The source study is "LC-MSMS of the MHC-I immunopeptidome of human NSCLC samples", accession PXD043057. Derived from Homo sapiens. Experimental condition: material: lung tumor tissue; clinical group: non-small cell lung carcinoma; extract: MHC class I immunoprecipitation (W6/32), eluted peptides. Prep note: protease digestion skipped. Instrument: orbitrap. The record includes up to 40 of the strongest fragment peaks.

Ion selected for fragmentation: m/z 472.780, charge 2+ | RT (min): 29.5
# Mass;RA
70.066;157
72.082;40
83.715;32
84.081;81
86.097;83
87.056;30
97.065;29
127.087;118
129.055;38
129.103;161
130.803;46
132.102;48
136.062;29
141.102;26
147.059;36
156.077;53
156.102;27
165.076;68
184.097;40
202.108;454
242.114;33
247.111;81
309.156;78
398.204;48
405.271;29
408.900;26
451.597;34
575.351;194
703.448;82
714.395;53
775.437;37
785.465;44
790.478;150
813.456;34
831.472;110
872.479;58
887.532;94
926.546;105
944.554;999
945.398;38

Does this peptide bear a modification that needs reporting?
No modification to report.

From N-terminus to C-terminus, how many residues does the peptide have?
Number of residues: 9.

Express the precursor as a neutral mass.
943.545 Da [(m/z − 1.00728) × 2].

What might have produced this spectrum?
GPSKTSRVL
Match confidence: firm, 99%

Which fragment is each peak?
944.554	parent+
575.351	y5+
70.066	imm P
790.478	y7+
127.087	a2+
887.532	y8+
86.097	imm L/I
703.448	y6+
84.081	imm K-NH3
714.395	b7+
132.102	y1+
785.465	a8+
72.082	imm V
813.456	b8+
242.114	b3+

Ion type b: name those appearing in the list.
b3, b7 and b8.